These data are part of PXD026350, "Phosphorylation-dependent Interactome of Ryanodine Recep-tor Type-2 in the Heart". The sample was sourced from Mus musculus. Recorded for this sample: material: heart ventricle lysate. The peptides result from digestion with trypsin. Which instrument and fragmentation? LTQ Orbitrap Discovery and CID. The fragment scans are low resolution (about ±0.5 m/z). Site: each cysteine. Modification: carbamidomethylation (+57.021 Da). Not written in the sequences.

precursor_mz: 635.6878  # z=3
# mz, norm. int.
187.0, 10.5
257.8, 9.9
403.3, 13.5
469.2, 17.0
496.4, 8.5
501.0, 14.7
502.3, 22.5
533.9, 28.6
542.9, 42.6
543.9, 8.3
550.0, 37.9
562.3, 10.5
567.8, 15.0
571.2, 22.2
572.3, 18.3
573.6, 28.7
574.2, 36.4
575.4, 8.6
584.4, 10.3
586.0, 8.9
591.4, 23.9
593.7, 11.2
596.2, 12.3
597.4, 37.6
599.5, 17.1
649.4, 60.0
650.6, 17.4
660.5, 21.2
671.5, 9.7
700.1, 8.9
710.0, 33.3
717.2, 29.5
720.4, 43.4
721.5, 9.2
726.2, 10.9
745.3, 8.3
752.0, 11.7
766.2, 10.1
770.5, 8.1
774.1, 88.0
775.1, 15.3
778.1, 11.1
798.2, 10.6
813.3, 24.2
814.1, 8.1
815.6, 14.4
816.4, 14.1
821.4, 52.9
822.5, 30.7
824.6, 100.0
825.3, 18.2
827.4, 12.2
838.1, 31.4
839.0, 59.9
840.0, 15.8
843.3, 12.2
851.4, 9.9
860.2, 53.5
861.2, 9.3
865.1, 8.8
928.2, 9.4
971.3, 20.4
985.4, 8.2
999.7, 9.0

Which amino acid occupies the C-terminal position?
R, that is, arginine.

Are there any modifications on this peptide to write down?
No.

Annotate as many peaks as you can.
403.3: y3 +VER
502.3: y4 +V
649.4: y5 +F
720.4: y6 +A
821.4: y7 +T
660.5: y11^2
710.0: y12^2 +V
774.1: y14^2 +GA
824.6: y15^2 +T
550.0: y15^3
860.2: y16^2 +A
597.4: y17^3 +A
187.0: b2 +DA
542.9: b11^2
752.0: b15^2
469.2: b6-H2O
584.4: b12-H2O^2
650.6: y5+i
721.5: y6+i
822.5: y7+i

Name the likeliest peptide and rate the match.
DAATGAVKEKITAFVVER
Estimated probability: 0.99

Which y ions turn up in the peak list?
y3, y4, y5, y6, y7, y11, y12, y14, y15, y16 and y17.